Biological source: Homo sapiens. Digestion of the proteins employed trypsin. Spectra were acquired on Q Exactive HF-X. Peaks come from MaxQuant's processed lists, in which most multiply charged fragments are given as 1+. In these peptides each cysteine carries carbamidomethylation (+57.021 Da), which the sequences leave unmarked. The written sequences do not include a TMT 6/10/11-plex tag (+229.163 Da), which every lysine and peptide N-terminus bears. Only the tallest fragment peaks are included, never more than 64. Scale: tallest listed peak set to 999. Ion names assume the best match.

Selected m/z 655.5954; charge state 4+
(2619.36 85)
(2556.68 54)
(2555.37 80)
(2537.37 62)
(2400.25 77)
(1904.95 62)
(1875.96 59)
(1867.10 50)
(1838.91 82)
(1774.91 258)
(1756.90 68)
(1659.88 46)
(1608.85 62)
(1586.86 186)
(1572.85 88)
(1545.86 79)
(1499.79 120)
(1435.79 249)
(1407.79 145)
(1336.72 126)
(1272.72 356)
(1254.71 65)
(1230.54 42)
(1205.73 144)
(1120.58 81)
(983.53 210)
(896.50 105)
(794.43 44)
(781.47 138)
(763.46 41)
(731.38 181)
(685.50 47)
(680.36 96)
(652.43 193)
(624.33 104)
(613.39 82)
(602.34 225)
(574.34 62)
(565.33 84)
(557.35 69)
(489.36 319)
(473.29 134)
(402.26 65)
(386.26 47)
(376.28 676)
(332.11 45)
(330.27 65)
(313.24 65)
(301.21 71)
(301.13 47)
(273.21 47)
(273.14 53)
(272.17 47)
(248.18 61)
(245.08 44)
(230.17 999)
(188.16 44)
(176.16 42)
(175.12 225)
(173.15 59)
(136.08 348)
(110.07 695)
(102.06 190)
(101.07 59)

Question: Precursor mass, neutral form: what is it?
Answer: Result 2618.352 Da; calc: (m/z − 1.00728) × 4.

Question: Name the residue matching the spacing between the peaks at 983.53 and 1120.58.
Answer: Gap of 137.05 observed, consistent with residue mass 137.06 for histidine (H).

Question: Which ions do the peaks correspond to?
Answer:
ion	m/z
y(1) +K	376.28
y(2) +I	489.36
y(3) +Y	652.43
y(4) +E	781.47
y(5) +D	896.50
y(6) +S	983.53
y(7) +H	1120.58
b(1) +A	301.21
b(2) +T	402.26
b(3) +A	473.29
b(4) +E	602.34
b(5) +E	731.38
b(8) +M[+15.9949]TK	1336.72
b(9) +Y	1499.79
b(12) +HSD	1838.91
y(4)-18	763.46
b(8)-64	1272.72
b(9)-64	1435.79
b(10)-64	1572.85
b(11)-64	1659.88
b(12)-64	1774.91
a(1)	273.21
a(4)	574.34
prec	2619.36
int(DE)	245.08
int(YH-28)	273.14
int(YH)	301.13
int(SDE)	332.11
imm(E)	102.06
imm(H)	110.07
imm(Y)	136.08
tag ion	230.17

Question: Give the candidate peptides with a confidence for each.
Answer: {"ATAEEM[+15.9949]TKYHSDEYIK": "99%"}

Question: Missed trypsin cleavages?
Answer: Missed after K8; count 1.